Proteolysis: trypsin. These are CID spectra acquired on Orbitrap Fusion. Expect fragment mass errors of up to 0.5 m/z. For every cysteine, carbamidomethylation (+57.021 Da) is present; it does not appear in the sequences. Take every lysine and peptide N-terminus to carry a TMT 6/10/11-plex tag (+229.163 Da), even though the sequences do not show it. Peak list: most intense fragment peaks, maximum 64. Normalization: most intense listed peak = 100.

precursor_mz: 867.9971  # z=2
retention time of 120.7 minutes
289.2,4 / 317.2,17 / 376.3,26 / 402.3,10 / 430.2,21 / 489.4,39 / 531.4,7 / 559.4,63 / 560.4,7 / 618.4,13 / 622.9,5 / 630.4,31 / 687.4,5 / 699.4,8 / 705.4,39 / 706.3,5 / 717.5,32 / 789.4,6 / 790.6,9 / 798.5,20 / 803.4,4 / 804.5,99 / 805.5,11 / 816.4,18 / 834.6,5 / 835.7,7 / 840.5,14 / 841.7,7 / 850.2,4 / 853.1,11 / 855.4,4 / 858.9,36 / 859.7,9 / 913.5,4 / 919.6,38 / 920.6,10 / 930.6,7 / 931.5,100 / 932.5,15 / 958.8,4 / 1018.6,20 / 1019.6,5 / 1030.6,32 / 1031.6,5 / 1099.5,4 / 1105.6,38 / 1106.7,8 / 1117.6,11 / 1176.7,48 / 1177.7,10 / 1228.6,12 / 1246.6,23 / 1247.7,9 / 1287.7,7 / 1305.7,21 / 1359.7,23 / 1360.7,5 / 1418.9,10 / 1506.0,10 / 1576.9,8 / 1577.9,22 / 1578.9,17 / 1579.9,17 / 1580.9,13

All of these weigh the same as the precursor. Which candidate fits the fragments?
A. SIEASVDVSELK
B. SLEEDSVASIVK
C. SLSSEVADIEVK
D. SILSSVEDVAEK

A, sequence SIEASVDVSELK. Totals of matched b and y ions: 22 for A, 10 for B, 8 for C and 13 for D.

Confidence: confident
Peak identities:
m/z 289.2: a(1)
m/z 317.2: b(1)
m/z 376.3: y(1)
m/z 402.3: a(2)
m/z 430.2: b(2)
m/z 489.4: y(2)
m/z 531.4: a(3)
m/z 559.4: b(3)
m/z 560.4: b(3) isotope
m/z 618.4: y(3)
m/z 630.4: b(4)
m/z 687.4: y(4)-H2O
m/z 699.4: b(5)-H2O
m/z 705.4: y(4)
m/z 706.3: y(4) isotope
m/z 717.5: b(5)
m/z 798.5: b(6)-H2O
m/z 804.5: y(5)
m/z 805.5: y(5) isotope
m/z 816.4: b(6)
m/z 858.9: p-H2O 2+
m/z 913.5: b(7)-H2O
m/z 919.6: y(6)
m/z 920.6: y(6) isotope
m/z 931.5: b(7)
m/z 932.5: b(7) isotope
m/z 1018.6: y(7)
m/z 1019.6: y(7) isotope
m/z 1030.6: b(8)
m/z 1031.6: b(8) isotope
m/z 1099.5: b(9)-H2O
m/z 1105.6: y(8)
m/z 1106.7: y(8) isotope
m/z 1117.6: b(9)
m/z 1176.7: y(9)
m/z 1177.7: y(9) isotope
m/z 1228.6: b(10)-H2O
m/z 1246.6: b(10)
m/z 1247.7: b(10) isotope
m/z 1287.7: y(10)-H2O
m/z 1305.7: y(10)
m/z 1359.7: b(11)
m/z 1360.7: b(11) isotope
m/z 1418.9: y(11)